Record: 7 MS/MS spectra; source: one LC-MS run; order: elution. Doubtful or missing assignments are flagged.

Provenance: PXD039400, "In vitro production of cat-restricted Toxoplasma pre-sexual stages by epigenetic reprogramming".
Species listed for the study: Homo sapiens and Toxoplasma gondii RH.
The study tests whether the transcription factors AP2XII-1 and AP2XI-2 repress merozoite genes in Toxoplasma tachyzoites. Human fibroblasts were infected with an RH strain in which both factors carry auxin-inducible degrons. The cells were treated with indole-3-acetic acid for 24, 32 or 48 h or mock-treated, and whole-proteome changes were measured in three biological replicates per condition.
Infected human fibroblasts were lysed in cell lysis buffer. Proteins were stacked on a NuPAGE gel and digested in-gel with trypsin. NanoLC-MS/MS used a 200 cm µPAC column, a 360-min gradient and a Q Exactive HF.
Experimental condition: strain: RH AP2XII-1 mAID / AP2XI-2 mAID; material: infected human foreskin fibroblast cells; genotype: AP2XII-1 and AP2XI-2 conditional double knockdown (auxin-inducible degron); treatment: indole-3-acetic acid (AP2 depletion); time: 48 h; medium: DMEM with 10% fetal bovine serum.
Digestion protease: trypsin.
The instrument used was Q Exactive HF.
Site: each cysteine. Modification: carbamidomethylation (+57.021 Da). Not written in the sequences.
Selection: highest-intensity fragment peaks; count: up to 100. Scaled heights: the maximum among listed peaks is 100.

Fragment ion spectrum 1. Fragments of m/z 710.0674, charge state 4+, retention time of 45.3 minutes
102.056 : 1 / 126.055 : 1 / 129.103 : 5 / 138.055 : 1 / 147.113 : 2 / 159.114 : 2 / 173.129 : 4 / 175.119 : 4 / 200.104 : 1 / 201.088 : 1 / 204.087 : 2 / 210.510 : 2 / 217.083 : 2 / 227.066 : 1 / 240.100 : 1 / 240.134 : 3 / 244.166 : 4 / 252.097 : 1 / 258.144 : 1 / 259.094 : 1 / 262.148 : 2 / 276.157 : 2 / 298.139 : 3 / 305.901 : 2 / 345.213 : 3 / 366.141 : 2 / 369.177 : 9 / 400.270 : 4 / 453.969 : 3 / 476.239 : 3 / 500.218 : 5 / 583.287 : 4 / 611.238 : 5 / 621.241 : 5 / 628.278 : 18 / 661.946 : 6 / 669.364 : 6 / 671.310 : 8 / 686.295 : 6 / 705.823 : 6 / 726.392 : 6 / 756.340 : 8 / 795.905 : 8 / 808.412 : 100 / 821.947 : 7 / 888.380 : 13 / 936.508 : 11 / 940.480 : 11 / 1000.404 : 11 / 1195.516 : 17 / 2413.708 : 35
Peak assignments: 102.056 is imm E | 175.119 is y1+ | 200.104 is internal AQ | 201.088 is internal AE | 217.083 is internal SE | 240.134 is internal EK-H2O | 258.144 is internal EK | 259.094 is internal EE | 298.139 is b3+ | 369.177 is b4+ | 500.218 is b5+ | 583.287 is y5+ | 628.278 is b6+ | 705.823 is y12++ | 756.340 is b8+ | 808.412 is y7+ | 888.380 is b25+++ | 936.508 is y8+ | 1000.404 is b10+
Peptide matches: {"PAEAMQGAEDNAQNSEEEKPQAHAER": 0.90}
Source protein: CRAL/TRIO domain-containing protein (TGRH88_003970, A0A7J6KCZ1) | Stretches of unproven order: P1-E3, G7-A8, E9-D10, N11-N14, S15-E18, P20-Q21, A22-E25

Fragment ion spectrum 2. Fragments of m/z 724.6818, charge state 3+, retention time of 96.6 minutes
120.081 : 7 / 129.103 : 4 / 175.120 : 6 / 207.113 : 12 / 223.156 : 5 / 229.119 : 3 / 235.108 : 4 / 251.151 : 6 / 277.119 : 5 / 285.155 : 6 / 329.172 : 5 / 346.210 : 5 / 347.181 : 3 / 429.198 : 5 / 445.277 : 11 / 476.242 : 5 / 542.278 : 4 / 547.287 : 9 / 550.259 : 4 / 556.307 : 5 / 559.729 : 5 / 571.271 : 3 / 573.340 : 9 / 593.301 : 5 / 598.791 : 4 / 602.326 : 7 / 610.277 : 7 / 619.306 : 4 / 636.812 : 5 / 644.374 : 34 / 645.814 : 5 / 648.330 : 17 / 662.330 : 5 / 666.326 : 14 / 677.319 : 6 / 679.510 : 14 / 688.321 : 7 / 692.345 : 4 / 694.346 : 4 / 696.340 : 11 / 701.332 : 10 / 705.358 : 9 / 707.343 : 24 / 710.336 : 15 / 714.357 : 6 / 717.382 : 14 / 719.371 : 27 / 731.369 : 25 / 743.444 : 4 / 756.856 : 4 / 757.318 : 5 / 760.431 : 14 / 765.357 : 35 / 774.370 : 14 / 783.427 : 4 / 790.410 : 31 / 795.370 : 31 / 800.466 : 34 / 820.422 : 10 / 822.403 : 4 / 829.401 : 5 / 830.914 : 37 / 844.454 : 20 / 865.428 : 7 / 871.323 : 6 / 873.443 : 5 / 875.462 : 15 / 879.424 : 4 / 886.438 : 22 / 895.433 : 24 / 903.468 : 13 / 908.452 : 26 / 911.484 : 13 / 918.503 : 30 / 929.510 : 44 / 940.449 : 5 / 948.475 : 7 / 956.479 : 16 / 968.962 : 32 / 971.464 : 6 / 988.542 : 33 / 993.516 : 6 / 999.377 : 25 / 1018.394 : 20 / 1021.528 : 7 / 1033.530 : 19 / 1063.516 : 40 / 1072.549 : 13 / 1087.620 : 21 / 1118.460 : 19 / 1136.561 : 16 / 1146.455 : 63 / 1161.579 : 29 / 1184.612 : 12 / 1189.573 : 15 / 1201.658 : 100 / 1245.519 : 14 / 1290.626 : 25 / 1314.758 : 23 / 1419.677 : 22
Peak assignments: 120.081 is imm F | 175.120 is y1+ | 207.113 is a2+ | 235.108 is b2+ | 476.242 is y4+ | 547.287 is y5+ | 636.812 is y12-H2O++ | 645.814 is y12++ | 648.330 is y6+ | 701.332 is y13-H2O++ | 710.336 is y13++ | 719.371 is y7+ | 765.357 is y14-H2O++ | 774.370 is y14++ | 790.410 is y8+ | 822.403 is y15-NH3++ | 830.914 is y15++ | 886.438 is y16-H2O++ | 895.433 is y16++ | 918.503 is y9+ | 968.962 is y17++ | 1033.530 is y10+ | 1161.579 is y11+ | 1290.626 is y12+ | 1419.677 is y13+
Peptide matches: {"SFFELQEEQDKAATATAER at M+1": 0.99}
Source protein: Putative transmembrane protein (BN1205_005540, A0A125YYW3) | Stretches of unproven order: S1-F2, T16-E18

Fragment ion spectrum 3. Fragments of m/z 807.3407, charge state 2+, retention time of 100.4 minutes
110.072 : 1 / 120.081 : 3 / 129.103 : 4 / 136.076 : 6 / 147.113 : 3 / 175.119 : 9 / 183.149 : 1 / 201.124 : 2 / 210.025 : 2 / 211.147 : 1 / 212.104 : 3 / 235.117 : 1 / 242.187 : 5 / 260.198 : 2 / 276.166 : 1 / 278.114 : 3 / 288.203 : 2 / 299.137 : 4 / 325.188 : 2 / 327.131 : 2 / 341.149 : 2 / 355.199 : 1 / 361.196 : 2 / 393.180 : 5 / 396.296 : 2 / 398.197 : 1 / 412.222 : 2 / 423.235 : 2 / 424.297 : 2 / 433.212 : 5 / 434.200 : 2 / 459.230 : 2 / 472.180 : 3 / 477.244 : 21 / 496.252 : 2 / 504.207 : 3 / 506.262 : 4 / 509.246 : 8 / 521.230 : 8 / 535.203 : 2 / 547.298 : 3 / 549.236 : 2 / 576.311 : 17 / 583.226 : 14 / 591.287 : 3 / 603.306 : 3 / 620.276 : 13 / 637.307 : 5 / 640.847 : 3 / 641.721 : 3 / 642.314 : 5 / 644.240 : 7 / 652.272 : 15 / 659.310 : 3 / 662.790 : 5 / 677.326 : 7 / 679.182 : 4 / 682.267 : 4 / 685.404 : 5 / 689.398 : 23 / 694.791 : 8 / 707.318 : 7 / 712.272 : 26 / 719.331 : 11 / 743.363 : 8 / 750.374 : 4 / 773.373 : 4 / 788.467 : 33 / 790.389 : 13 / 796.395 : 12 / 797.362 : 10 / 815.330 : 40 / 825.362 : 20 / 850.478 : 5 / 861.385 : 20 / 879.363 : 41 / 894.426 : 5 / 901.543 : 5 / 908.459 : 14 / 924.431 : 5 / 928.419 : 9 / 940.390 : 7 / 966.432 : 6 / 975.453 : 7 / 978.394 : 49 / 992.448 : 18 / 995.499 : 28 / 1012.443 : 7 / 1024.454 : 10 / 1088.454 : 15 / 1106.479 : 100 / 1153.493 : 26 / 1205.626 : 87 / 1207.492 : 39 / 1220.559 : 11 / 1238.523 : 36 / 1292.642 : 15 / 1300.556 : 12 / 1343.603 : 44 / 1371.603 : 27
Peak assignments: 136.076 is imm Y | 175.119 is y1+ | 278.114 is b2+ | 361.196 is y2+ | 504.207 is y3-NH3+ | 521.230 is y3+ | 652.272 is y4+ | 815.330 is y5+ | 978.394 is y6+ | 1207.492 is y8+
Peptide matches: {"YNQTQYYMCWR at M+1": 0.98}
Source protein: Uncharacterized protein (BN1205_086420, B9Q1X9) | Stretches of unproven order: Y1-N2, T4-Q5

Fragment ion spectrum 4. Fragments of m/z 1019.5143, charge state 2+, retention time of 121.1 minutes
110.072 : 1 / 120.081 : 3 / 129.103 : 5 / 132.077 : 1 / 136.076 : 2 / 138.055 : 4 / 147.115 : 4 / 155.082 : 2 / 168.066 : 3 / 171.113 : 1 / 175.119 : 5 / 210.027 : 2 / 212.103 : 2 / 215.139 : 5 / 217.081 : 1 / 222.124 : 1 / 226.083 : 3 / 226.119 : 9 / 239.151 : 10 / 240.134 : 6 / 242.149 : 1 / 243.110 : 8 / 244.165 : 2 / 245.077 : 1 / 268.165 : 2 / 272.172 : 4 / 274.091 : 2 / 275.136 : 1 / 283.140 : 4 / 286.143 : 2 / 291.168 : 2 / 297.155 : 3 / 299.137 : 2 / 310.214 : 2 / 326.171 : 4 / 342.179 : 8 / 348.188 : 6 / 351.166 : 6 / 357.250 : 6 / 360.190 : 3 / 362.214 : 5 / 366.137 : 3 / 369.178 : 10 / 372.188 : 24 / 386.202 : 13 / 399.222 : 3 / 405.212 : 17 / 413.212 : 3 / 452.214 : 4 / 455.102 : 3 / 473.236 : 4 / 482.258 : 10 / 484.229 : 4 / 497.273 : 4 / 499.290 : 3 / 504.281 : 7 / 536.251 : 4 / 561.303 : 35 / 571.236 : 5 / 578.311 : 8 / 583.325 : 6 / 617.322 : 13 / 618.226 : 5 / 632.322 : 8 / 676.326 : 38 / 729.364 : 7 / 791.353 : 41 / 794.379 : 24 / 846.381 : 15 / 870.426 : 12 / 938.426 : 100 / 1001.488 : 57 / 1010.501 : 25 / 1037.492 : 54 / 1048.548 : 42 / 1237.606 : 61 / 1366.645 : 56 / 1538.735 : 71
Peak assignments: 120.081 is imm F | 129.103 is y1-H2O+ | 147.115 is y1+ | 215.139 is internal LT | 217.081 is internal ES | 239.151 is b2-H2O+ | 240.134 is b2-NH3+ | 291.168 is y3+ | 348.188 is y4+ | 369.178 is b3-NH3+ | 386.202 is b3+ | 405.212 is y5+ | 482.258 is b4-NH3+ | 499.290 is b4+ | 504.281 is y6+ | 561.303 is y7+ | 676.326 is y8+ | 791.353 is y9+ | 870.426 is b8-NH3+ | 938.426 is y10+ | 1010.501 is precursor-NH3++ | 1037.492 is y11+ | 1237.606 is y13+ | 1366.645 is y14+ | 1538.735 is y16+
Peptide matches: {"QKELTAESLVFDDGVGGSGK at M+1": 0.99}
Source protein: AMP-binding enzyme domain-containing protein (BN1205_094230, B6KA83) | Stretches of unproven order: Q1-E3, T5-A6, S8-L9, S18-G19

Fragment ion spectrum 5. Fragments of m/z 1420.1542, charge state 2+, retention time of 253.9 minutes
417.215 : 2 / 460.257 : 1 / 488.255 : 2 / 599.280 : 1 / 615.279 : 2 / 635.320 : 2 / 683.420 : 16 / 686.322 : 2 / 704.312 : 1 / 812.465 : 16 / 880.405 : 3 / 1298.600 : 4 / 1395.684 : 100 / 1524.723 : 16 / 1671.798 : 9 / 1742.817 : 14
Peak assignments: 417.215 is internal PTFA | 615.279 is b6-H2O+ | 635.320 is internal PTFAAF | 683.420 is y6+ | 686.322 is b7-H2O+ | 704.312 is b7+ | 812.465 is y7+ | 1395.684 is y13+ | 1524.723 is y14+ | 1671.798 is y15+ | 1742.817 is y16+
Peptide matches: {"SEPTFAAFEDAFEPGNEADEPAQVLR at M+2": 0.90}
Source protein: AMP deaminase (BN1205_062920, V4ZET5) | Stretches of unproven order: S1-A7, F8-D10, P14-D19, P21-R26

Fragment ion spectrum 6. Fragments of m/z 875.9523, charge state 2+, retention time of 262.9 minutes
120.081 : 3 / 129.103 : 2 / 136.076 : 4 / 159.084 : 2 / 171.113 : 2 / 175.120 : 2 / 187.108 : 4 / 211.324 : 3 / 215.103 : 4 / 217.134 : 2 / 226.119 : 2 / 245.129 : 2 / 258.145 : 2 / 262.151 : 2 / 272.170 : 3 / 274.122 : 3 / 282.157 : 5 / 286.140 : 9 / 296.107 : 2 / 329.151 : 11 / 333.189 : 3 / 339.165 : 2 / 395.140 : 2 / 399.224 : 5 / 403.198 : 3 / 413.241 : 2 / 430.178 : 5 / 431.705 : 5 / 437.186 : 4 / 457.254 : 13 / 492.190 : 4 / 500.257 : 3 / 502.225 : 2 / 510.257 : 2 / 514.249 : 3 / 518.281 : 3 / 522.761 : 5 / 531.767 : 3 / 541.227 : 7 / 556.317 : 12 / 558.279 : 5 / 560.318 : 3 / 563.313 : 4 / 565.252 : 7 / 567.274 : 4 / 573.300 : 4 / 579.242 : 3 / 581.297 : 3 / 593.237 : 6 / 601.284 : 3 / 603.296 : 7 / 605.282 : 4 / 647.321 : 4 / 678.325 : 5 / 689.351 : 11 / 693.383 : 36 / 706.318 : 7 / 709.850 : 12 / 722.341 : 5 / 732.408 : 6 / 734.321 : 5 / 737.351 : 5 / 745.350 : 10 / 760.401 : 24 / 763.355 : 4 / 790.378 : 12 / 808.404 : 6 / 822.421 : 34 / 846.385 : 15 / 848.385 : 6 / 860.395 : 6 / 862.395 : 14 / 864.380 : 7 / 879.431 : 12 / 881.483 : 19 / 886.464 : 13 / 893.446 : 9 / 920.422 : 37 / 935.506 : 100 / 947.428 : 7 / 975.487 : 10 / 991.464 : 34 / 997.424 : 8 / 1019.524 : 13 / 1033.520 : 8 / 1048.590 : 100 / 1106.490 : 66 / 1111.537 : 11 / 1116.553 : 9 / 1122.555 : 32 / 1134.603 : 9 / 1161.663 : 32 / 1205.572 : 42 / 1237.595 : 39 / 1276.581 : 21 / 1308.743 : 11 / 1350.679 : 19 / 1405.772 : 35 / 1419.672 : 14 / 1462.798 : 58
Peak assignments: 120.081 is imm F | 129.103 is y1-H2O+ | 187.108 is a2+ | 215.103 is b2+ | 258.145 is a3+ | 286.140 is b3+ | 399.224 is b4+ | 518.281 is y4+ | 647.321 is y5+ | 1237.595 is y10+ | 1350.679 is y11+
Peptide matches: {"DVAILDTQFVEELEK at M+2": 0.35, "DVALLDTQFVEELEK at M+2": 0.35}
I/L variants: identical fragment masses.

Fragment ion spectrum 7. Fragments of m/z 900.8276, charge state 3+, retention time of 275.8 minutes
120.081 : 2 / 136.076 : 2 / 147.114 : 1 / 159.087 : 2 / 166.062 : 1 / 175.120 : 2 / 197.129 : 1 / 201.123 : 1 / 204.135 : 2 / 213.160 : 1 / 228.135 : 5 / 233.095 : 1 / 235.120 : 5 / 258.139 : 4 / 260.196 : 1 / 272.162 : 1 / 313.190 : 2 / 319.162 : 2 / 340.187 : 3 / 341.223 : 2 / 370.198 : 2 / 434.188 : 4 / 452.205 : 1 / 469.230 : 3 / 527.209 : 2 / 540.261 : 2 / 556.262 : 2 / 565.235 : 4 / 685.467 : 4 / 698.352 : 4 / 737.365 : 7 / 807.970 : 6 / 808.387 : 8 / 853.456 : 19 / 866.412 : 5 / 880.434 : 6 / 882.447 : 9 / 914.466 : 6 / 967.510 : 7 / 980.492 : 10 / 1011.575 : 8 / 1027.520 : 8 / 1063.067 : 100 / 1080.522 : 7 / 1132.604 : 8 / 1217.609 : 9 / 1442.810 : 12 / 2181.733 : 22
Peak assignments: 147.114 is y1+ | 204.135 is y2+ | 228.135 is b2+ | 319.162 is y3+ | 340.187 is internal PEI | 341.223 is b3+ | 434.188 is y4+ | 565.235 is y5+ | 1011.575 is b18++ | 1063.067 is y19++
Peptide matches: {"VQLPHPEILSVLRPDDIVLMDDGK at M+1": 0.90}
Source protein: pyruvate kinase (BN1205_105190, B6KVA2) | Stretches of unproven order: V1-Q2, P4-H5, P6-V18